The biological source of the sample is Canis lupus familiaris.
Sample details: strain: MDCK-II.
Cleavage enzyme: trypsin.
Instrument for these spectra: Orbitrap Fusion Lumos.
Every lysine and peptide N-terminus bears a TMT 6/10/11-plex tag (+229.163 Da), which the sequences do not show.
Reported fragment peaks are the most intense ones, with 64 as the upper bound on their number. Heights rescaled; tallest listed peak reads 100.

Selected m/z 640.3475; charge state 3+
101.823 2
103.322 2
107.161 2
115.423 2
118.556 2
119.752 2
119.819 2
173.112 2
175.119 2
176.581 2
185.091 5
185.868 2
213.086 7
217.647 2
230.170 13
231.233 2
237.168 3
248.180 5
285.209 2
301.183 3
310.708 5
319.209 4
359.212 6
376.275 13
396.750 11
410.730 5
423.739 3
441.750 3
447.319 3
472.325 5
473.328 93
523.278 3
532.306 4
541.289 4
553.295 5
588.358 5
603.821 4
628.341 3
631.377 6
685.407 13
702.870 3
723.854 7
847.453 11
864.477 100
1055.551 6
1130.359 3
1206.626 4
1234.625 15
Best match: RYVTDPSGEPDPK
Probability correct: 99%
Mods: only the fixed ones
Formula: C79[13C]8H137N19[15N]2O27
Theoretical neutral mass: 1918.0202 Da
Mass error: +0.3 ppm
Intensity explained: 76%
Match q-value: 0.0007
Source protein: NADH dehydrogenase [ubiquinone] 1 beta subcomplex subunit 7 (NDUFB7, A0A8C0SWL5)
Organism: Canis lupus
Observed mass: 1918.021 Da
Interpreted peaks:
y1: 376.275
y2: 473.328
y2++: 237.168
y3: 588.358
y4: 685.407
y8: 1055.551
b5: 864.477
b8++: 553.295
b9: 1234.625
b11++: 723.854
b2-NH3: 532.306
b3-NH3: 631.377
b5-NH3: 847.453
b5-H2O++: 423.739
a9: 1206.626
internal PS: 185.091
internal DP: 213.086
cleaved tag: 230.170